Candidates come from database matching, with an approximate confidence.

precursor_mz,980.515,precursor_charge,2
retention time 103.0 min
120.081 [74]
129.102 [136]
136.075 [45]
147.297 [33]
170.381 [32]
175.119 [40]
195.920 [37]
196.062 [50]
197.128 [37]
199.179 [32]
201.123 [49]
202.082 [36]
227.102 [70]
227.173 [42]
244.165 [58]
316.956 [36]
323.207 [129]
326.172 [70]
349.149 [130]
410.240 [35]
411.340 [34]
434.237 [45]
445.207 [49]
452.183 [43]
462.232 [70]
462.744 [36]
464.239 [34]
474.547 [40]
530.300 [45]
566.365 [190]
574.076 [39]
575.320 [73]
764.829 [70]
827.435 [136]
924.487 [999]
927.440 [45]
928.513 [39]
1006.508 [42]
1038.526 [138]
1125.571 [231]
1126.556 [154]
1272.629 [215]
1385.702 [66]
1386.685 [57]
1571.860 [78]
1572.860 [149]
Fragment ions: 175.119 is y1; 434.237 is y4; 827.435 is y8; 924.487 is y9; 462.744 is y9 2+; 1038.526 is y10; 1125.571 is y11; 1272.629 is y12; 1385.702 is y13; 227.173 is b2; 575.320 is b5; 410.240 is b4-H2O; 199.179 is a2; 201.123 is internal IS; 202.082 is internal SN; 349.149 is internal SNF; 462.232 is internal ISNF; 120.081 is imm. F
Top hit: LISNFLFSNPPPAQTSAR, probability 99%
Calculated monoisotopic mass: 1959.0214 Da
Cleavages seen: 9 of 17
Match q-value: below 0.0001
Precursor neutral mass: 1959.015 Da

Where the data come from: The sample analysed here came from Mus musculus. Sample conditions: strain: E14 embryonic stem cells; material: nuclear extract; genotype: endogenous N-terminal FLAG-HA-tagged Kat6b; treatment: FLAG affinity purification, bait KAT6B; extract: anti-FLAG pull-down eluate, in-gel trypsin digest. Protein cleavage by trypsin. The peptide ions were fragmented by HCD; the mass spectrometer was Orbitrap Fusion Lumos.